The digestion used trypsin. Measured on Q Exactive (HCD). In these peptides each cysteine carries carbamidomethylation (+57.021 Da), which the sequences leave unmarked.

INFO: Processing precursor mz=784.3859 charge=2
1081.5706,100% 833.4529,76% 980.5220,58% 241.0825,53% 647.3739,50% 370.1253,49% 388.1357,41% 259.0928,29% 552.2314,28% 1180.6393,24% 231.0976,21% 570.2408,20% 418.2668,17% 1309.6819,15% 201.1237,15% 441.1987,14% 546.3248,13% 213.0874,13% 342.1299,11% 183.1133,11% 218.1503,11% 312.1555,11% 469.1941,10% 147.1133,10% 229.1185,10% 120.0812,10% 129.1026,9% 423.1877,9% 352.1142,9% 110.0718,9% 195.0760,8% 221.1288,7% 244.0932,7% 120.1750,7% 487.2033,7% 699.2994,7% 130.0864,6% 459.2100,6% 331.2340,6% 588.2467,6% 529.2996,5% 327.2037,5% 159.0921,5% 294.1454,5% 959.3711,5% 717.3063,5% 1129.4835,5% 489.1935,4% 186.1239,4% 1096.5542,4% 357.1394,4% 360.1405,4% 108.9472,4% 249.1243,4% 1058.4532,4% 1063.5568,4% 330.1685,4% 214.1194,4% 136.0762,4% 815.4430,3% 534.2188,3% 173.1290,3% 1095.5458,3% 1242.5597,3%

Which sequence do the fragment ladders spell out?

The 2+ precursor ion, m/z 784.3859, has neutral mass 1566.757 Da.

For the y series, read from the C-terminus and start from water plus a proton (19.018):
y1 147.1133: +128.0955 = K
y2 218.1503: +71.0370 = A
y3 331.2340: +113.0837 = L/I
y4 418.2668: +87.0328 = S
y5 546.3248: +128.0580 = Q
y6 647.3739: +101.0491 = T
y7 833.4529: +186.0790 = W
y8 980.5220: +147.0691 = F
y9 1081.5706: +101.0486 = T
y10 1180.6393: +99.0687 = V
y11 1309.6819: +129.0426 = E
Interval from the last y ion to the full peptide (MH+): 258.08 = tentatively E + E

b series from the N-terminal end, starting value H+ (1.007):
b2 259.0928: +258.0855 = tentatively E + E
b3 388.1357: +129.0429 = E
b4 487.2033: +99.0676 = V
b5 588.2467: +101.0434 = T

Result: <gap 258.0855>EVTFWTQSLAK, incomplete where a mass is shown. Each L may be isoleucine.

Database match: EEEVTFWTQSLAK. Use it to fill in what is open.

EE weighs 258.085, for the gap of 258.0855.
Its calculated mass is 1566.757 Da, and the precursor gives 1566.757.

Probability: 0.99
Peaks accounted for: imm(F) (120.0812), y1-H2O (129.1026), y1-NH3 (130.0864), y1 (147.1133), imm(W) (159.0921), y2-NH3 (201.1237), y2 (218.1503), int TF-CO (221.1288), int EV (229.1185), a2 (231.0976), b2-H2O (241.0825), int TF (249.1243), b2 (259.0928), int EVT-H2O (312.1555), int EVT (330.1685), y3 (331.2340), a3 (360.1405), b3-H2O (370.1253), b3 (388.1357), y4 (418.2668), a4 (459.2100), b4-H2O (469.1941), b4 (487.2033), y5-NH3 (529.2996), y5 (546.3248), b5-H2O (570.2408), b5 (588.2467), y6 (647.3739), b6-H2O (717.3063), y7-H2O (815.4430), y7 (833.4529), y8 (980.5220), y9-H2O (1063.5568), y9 (1081.5706), y10 (1180.6393), y11 (1309.6819)
Further peaks fit a co-eluting peptide: NVLLAVSENFM[Oxidation]CR (2+), giving b2 (214.1194), b3 (327.2037), y7 (959.3711), y9 (1129.4835), y10 (1242.5597)